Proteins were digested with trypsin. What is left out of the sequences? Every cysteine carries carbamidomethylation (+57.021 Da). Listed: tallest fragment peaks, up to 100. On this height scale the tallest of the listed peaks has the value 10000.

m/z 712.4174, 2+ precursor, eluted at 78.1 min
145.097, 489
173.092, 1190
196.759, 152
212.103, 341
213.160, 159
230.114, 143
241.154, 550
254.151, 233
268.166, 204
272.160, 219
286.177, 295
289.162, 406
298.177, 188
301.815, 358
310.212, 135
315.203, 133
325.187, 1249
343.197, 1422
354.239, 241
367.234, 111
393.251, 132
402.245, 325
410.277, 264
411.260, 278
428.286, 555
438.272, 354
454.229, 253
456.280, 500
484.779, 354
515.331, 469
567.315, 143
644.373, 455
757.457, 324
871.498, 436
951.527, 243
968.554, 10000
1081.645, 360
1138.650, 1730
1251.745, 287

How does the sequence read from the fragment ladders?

Neutral precursor mass: 1422.820 Da, from m/z 712.4174 at charge 2+.

y series, read from the C-terminus, starting from water plus a proton (19.018):
y? 289.162: +270.144 = a gap that fits N + R (order open)
y? 402.245: +113.083 = L/I
y? 515.331: +113.086 = L/I
y? 644.373: +129.042 = E
y? 757.457: +113.084 = L/I
y? 871.498: +114.041 = N
y? 968.554: +97.056 = P
y? 1081.645: +113.091 = L/I
y? 1138.650: +57.005 = G
y? 1251.745: +113.095 = L/I
End of the y ladder to MH+: 172.08 = a gap that fits A + T (order open)

b ions: N-terminus first, starting mass one proton (1.007):
b2 173.092: +172.085 = a gap that fits A + T (order open)
b3 286.177: +113.085 = L/I
b4 343.197: +57.020 = G
b5 456.280: +113.083 = L/I

So far the sequence reads (172.085 Da)LGLPNLELL(270.144 Da), with masses in place of the unread parts. L stands for leucine or isoleucine, which have the same mass.

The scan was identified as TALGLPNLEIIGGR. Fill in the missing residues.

Gap 172.085 -> TA (172.085)
Gap 270.144 -> GGR (270.144)
Calculated mass 1422.819 Da; observed 1422.820 Da.

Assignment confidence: 99%
Identified fragments: 145.097 a2, 173.092 b2, 212.103 int. PN, 268.166 b3-H2O, 286.177 b3, 289.162 y3, 315.203 a4, 325.187 b4-H2O, 343.197 b4, 402.245 y4, 428.286 a5, 438.272 b5-H2O, 454.229 int. PNLE, 456.280 b5, 484.779 y9++, 515.331 y5, 567.315 int. PNLEI, 644.373 y6, 757.457 y7, 871.498 y8, 951.527 y9-NH3, 968.554 y9, 1081.645 y10, 1138.650 y11, 1251.745 y12